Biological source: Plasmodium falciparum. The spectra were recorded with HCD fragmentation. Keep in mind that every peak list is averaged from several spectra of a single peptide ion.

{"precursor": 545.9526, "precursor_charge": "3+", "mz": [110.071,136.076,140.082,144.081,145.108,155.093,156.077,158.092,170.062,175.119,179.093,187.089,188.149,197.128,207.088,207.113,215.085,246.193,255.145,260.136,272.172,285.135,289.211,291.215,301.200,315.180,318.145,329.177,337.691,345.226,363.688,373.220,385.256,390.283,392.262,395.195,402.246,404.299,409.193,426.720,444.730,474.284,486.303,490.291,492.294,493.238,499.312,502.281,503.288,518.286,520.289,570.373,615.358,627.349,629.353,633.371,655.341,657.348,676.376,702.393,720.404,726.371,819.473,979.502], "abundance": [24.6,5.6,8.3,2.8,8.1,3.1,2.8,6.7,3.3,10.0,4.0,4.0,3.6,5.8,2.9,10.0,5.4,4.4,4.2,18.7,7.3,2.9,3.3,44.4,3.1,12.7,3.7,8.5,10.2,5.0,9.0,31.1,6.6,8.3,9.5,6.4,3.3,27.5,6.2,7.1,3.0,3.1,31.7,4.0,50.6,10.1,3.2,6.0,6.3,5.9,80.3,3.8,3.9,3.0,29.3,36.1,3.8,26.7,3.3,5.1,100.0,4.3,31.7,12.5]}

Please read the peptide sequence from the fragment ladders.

The precursor at m/z 545.9526 with charge 3+ has a neutral mass of 1634.836 Da.

Here is the y series, read from the C-terminus and starting from water plus a proton (19.018):
y1 175.119: +156.101 = R
y2 272.172: +97.053 = P
y3 385.256: +113.084 = L/I
y4 486.303: +101.047 = T
y5 633.371: +147.068 = F
y6 720.404: +87.033 = S
y7 819.473: +99.069 = V
y 979.502: +160.029 = a gap that could be C + G
The last y ion falls 656.34 short of MH+, which corresponds to residues left unassigned

b-ion series, N-terminus onward, starting at 1.007 (a proton):
b1 260.136: +259.129 = D with the terminal +144.10
b2 373.220: +113.084 = L/I
b3 520.289: +147.069 = F
b4 657.348: +137.059 = H

From these steps alone: [iTRAQ4plex]-DLFH{160.029}VSFTLPR. L is written for L/I.

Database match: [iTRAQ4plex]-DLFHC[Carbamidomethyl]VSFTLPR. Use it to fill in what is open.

160.029 = C[Carbamidomethyl] (calculated 160.031)
Calculated mass 1634.836 Da; observed 1634.836 Da.

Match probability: 99%
Fragment ions: 720.404 -> y6, 520.289 -> b3, 492.294 -> a3, 633.371 -> y5, 486.303 -> y4, 819.473 -> y7, 373.220 -> b2, 629.353 -> a4, 657.348 -> b4, 110.071 -> H immonium, 260.136 -> b1, 979.502 -> y8, 493.238 -> b7-H2O++, 175.119 -> y1, 329.177 -> b4++, 145.108 -> tag ion, 272.172 -> y2, 158.092 -> y1-NH3, 385.256 -> y3, 409.193 -> b5++, 502.281 -> b3-H2O, 702.393 -> y6-H2O, 345.226 -> a2, 255.145 -> y2-NH3, 615.358 -> y5-H2O, 285.135 -> internal FH